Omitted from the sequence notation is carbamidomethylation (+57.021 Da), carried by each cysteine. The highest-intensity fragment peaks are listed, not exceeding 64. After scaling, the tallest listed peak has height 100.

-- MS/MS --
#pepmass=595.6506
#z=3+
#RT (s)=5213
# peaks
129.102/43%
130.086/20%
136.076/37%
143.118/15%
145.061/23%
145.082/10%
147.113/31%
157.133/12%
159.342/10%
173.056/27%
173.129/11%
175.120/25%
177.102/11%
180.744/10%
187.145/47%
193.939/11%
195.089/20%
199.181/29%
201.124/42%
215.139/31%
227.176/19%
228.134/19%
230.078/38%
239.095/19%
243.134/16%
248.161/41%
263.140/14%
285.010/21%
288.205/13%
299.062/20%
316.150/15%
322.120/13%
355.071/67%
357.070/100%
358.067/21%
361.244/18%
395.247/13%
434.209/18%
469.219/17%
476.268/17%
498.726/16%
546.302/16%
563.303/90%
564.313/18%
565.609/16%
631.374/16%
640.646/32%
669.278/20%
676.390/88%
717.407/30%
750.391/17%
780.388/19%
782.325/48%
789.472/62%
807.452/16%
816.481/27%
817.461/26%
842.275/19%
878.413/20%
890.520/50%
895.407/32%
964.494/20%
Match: N[Deamidated]GGLGHMNITLLSDITK
Match probability: 0.98
Other contenders: n/a
Modifications: deamidation on N1
Monoisotopic mass: 1783.9138 Da
Error: +9.0 ppm
Bonds covered: 11 of 16
Neutral mass: 1783.930 Da
Residues whose order the peaks leave open: N1-G2, L4-N8
Assignments:
  147.11 y1
  248.16 y2
  361.24 y3
  476.27 y4
  563.30 y5
  676.39 y6
  789.47 y7
  890.52 y8
  173.06 b2
  230.08 b3
  782.33 b8
  895.41 b9
  129.10 y1-18
  130.09 y1-17
  145.06 a2
  228.13 internal-GGL
  316.15 internal-LSD

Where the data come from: Sample origin: Mus musculus. The sample: material: brain tryptic digest; dose: 100 ng peptide injected. The peptides come from proteins digested with trypsin. Which instrument and fragmentation? Q Exactive and HCD.